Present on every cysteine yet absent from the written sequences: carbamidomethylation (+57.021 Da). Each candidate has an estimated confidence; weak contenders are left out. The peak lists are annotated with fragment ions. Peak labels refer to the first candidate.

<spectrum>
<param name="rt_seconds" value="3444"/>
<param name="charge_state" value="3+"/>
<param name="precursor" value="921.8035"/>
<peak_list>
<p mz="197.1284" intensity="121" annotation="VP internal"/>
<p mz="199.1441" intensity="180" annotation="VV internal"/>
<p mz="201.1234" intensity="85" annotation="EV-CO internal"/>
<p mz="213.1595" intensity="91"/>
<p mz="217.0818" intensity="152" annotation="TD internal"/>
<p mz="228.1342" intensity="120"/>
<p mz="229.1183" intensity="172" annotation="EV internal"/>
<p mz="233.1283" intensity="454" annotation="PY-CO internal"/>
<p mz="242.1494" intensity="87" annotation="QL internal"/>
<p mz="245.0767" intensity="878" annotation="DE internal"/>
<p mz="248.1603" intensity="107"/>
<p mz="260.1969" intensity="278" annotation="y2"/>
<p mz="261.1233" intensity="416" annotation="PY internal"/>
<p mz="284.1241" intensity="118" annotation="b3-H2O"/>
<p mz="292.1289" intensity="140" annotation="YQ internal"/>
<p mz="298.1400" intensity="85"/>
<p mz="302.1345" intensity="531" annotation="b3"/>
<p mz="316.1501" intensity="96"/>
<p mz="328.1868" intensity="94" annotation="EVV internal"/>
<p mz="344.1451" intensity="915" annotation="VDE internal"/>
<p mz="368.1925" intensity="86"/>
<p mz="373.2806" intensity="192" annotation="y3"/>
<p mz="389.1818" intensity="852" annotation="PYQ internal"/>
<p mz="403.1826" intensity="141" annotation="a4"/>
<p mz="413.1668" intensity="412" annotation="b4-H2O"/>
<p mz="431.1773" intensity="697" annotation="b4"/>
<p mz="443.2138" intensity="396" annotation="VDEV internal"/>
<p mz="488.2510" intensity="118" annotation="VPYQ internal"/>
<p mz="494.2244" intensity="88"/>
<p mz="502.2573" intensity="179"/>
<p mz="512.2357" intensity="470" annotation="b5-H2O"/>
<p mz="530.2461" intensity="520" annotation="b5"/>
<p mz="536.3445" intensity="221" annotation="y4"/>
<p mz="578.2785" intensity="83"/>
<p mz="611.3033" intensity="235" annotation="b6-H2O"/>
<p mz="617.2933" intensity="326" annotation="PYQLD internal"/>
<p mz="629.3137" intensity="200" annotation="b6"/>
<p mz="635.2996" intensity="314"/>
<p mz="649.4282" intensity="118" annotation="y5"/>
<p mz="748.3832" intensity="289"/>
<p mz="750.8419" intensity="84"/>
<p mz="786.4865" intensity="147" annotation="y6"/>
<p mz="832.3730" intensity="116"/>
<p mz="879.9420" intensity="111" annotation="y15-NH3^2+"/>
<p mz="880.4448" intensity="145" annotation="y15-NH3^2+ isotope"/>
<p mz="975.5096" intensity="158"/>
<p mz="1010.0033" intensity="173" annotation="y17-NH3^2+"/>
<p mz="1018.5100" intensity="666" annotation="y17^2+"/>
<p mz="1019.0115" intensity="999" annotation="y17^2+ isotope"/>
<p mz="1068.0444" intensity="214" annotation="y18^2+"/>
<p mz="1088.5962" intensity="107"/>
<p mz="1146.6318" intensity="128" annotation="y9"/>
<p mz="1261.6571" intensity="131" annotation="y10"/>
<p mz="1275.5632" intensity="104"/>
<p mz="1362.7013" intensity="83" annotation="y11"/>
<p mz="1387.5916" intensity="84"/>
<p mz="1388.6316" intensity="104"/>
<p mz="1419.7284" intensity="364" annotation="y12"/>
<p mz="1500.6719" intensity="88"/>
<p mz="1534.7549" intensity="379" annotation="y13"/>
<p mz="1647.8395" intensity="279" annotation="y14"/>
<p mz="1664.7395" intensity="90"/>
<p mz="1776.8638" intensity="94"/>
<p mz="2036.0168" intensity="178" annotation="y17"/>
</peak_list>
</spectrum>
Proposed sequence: SVDEVVVPYQLDGTDSSWHLYILK (secure)
Chemical formula: C127H191N29O40 | Mass error: +3.0 ppm | Explained intensity: 84% | Bond coverage: 16 of 23 | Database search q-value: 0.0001 | Order not shown by the fragments: S1-D3, P8-Q10, S16-W18, L23-K24

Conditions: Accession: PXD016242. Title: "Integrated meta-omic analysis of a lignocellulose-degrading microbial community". Sample conditions: organism: SEM1b microbial consortium (Ruminiclostridium thermocellum, Coprothermobacter proteolyticus, Methanothermobacter thermautotrophicus and others); material: cells from culture; medium: spruce cellulose medium; time: 23 h. Peptides were produced with trypsin as the protease. The peptide ions were fragmented by HCD; the mass spectrometer was Q Exactive.